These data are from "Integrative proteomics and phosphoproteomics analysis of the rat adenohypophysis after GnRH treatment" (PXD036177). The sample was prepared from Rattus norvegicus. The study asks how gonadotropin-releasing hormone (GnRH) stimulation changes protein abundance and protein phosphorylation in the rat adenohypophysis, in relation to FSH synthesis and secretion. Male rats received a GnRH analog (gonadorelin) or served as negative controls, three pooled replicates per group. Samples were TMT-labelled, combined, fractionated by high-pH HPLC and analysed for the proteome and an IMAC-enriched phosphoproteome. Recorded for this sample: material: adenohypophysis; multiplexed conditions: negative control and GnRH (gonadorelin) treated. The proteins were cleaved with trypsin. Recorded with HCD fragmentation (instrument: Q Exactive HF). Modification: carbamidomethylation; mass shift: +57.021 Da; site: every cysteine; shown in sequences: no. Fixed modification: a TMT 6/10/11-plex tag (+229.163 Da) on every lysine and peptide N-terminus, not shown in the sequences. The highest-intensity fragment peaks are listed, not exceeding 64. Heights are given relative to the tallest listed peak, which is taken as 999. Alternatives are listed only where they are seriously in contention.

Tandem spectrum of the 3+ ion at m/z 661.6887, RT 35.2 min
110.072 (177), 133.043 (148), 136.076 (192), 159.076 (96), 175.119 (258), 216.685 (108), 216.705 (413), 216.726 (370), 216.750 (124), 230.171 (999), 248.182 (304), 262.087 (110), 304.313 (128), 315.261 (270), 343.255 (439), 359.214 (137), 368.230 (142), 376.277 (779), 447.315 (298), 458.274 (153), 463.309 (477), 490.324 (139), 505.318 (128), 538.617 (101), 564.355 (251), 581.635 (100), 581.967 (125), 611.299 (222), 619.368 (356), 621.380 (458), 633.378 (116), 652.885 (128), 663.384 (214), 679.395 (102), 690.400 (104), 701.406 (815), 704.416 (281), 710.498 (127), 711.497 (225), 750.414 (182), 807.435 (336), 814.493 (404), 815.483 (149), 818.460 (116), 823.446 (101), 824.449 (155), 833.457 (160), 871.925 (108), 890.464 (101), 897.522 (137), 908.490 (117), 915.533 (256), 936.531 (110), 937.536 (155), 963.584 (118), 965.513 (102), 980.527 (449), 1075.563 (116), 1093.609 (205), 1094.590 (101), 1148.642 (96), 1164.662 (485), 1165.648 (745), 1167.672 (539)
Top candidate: VTVGDITCTGEGTSK
Confidence: 99%
PTMs: only the fixed ones
Formula: C77[13C]8H145N19[15N]2O30S
Precursor error: +2.4 ppm
Backbone bonds with an ion: 10 of 14
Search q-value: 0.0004
Stretches of unproven order: V1-D5
Peak labels:
133.043,immonium C(cam)
230.171,cleaved tag
376.277,y1
463.309,y2
564.355,y3
621.380,y4
701.406,b5
750.414,y5
807.435,y6
814.493,b6
890.464,y7-H2O
897.522,b7-H2O
908.490,y7
915.533,b7
1075.563,b8